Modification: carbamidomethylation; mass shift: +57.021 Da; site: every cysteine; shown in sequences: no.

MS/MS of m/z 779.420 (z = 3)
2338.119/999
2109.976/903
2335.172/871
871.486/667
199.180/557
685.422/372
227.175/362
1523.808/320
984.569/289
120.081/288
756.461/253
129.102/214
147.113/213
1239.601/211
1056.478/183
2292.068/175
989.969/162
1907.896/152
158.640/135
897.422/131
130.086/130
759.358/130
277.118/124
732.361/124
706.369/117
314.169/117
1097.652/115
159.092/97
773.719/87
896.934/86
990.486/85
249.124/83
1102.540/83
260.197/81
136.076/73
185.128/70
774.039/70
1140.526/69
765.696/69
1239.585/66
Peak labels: 871.49 = y8, 685.42 = y6, 984.57 = y9, 756.46 = y7, 129.10 = y1-H2O, 147.11 = y1, 1239.60 = b12, 130.09 = y1-NH3, 314.17 = b3, 1097.65 = y10, 185.13 = b2, 1140.53 = b11
Peptide candidates:
1. LAEPQSQGNSQVLLDAPIQLSK, probability 90%
PTMs: none | Theoretical neutral mass: 2335.2383 Da | Bond coverage: 9 of 21 | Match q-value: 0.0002 | Measured neutral mass: 2335.238 Da | Order not shown by the fragments: L1-A2, P4-Q11, P17-S21

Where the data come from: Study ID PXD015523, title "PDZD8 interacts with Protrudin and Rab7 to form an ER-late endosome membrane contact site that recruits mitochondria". Organism(s): Homo sapiens. The sample: strain: HCT116; material: cells; treatment: DSP crosslinking; extract: immunoprecipitation, on-bead tryptic digest. Digestion: trypsin. The peptides were measured on Q Exactive Plus. Multiply charged fragments may be listed at their singly charged m/z, since the data were charge-deconvoluted.